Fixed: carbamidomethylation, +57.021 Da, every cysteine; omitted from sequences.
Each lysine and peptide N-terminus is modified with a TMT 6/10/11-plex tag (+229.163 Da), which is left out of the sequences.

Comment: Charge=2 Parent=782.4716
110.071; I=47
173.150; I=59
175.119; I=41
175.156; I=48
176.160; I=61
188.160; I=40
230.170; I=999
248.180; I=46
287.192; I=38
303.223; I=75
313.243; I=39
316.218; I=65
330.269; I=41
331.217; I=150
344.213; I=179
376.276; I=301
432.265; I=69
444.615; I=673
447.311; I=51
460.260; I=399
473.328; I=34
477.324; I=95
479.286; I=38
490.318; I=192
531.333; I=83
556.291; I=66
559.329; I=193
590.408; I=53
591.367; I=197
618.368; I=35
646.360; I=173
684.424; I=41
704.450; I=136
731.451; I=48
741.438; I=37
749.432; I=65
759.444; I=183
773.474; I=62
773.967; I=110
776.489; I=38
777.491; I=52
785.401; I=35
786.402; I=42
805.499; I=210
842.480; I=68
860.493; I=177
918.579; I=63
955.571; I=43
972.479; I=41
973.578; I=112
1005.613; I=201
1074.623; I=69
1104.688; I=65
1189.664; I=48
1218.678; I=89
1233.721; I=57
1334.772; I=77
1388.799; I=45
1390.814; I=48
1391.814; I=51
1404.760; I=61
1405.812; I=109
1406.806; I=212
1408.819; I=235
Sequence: TEVSLTLTNK 99%
Modifications: only the fixed ones | Error: +0.1 ppm | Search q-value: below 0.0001 | From protein: IQ motif containing GTPase activating protein 1 (Iqgap1, A0A8I6AJK7) | Protein positions: 1478-1487 | Residues whose order the peaks leave open: none
Assigned peaks: 230.17: intact tag, 460.26: b2, 376.28: y1, 805.50: y5, 1005.61: y7, 591.37: y3, 559.33: b3, 490.32: y2, 759.44: b5, 860.49: b6, 646.36: b4, 331.22: b1, 704.45: y4, 973.58: b7, 531.33: a3, 303.22: a1, 432.27: a2, 1074.62: b8, 842.48: b6-H2O, 1104.69: y8, 918.58: y6, 1233.72: y9, 731.45: a5, 955.57: b7-H2O, 741.44: b5-H2O, 618.37: a4

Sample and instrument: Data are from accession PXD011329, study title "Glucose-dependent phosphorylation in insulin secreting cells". In terms of species, the sample is from Rattus norvegicus. Sample conditions: strain: INS-1E; material: cell lysate; medium: Krebs-Ringer bicarbonate HEPES buffer; multiplexed conditions: high glucose 16.7 mM and low glucose 2.5 mM at 5, 30 and 60 min. Digestion enzyme: trypsin. Measured on LTQ Orbitrap Elite.